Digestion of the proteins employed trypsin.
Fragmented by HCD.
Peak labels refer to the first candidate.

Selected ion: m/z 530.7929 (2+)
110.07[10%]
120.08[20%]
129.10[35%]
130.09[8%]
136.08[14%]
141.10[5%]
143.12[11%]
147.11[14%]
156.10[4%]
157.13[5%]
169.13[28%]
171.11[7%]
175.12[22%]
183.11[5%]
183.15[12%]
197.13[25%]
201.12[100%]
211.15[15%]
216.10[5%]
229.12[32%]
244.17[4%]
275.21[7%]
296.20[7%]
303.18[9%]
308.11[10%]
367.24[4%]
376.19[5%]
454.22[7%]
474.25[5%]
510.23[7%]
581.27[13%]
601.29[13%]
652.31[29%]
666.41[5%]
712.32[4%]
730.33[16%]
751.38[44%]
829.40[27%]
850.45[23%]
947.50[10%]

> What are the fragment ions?
175.12 -> y1; 510.23 -> y4; 581.27 -> y5; 652.31 -> y6; 751.38 -> y7; 376.19 -> y7++; 850.45 -> y8; 947.50 -> y9; 474.25 -> y9++; 211.15 -> b2; 183.15 -> a2; 296.20 -> internal PVV; 367.24 -> internal PVVA; 136.08 -> imm Y

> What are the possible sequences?
IPVVAAGYDR
Certainty: near certain, 99%

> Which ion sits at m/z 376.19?
It is y7++ at m/z 376.19: the last 7 residues (VAAGYDR), charge 2+.